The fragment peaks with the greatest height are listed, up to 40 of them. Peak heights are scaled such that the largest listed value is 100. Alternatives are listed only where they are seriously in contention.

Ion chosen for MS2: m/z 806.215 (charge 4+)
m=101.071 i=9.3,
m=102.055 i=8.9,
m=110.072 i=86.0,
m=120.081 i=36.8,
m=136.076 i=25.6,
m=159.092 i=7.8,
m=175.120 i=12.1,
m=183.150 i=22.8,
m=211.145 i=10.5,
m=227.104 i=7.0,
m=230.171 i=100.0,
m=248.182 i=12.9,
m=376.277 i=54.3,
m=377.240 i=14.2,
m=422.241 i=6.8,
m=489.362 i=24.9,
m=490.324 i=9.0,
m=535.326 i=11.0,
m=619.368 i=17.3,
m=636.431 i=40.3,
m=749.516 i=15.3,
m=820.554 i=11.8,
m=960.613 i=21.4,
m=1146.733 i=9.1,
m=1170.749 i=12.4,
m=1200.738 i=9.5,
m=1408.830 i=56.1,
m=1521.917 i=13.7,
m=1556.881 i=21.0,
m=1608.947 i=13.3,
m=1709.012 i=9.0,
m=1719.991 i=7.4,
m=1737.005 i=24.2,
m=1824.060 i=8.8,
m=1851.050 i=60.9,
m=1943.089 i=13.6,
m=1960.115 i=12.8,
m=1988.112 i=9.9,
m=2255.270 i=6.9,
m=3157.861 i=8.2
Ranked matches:
1. [+229.1629]-FLEIGK[+229.1629]FDLSQNHPLGM[+15.9949]AIFLK[+229.1629] [confident, 99%]
Mods: a TMT 6/10/11-plex tag on the N-terminus, a TMT 6/10/11-plex tag on K6, oxidation on M17 and a TMT 6/10/11-plex tag on K22
Monoisotopic mass: 3220.8291 Da
Bonds covered: 16 of 21
Taxon: Homo sapiens
Stretches of unproven order: I4-K6, F7-D8, P14-G16
Assigned peaks: 101.071 immonium Q, 102.055 immonium E, 110.072 immonium H, 120.081 immonium F, 183.150 int. PL-CO, 211.145 int. PL, 230.171 cleaved tag, 376.277 y1, 377.240 b1, 489.362 y2, 490.324 b2, 619.368 b3, 636.431 y3, 749.516 y4, 820.554 y5, 960.613 y7-CH4SO, 1146.733 b6, 1170.749 y9-CH4SO, 1408.830 b8, 1521.917 b9, 1608.947 b10, 1709.012 a11, 1719.991 b11-NH3, 1737.005 b11, 1851.050 b12, 1960.115 a13, 1988.112 b13, 2255.270 b16

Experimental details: The sample analysed here came from Homo sapiens. Sample details: strain: iPSC line with NKX2-1 GFP and SFTPC tdTomato reporters; material: iPSC-derived alveolar epithelial type 2 cells; genotype: doxycycline-inducible KRAS G12D in AAVS1; extract: whole proteome; tmt mix: doxycycline vs vehicle. Digest: trypsin. Data acquired on Q Exactive HF-X. Fragment peaks have been charge-reduced to 1+ wherever their charge could be determined.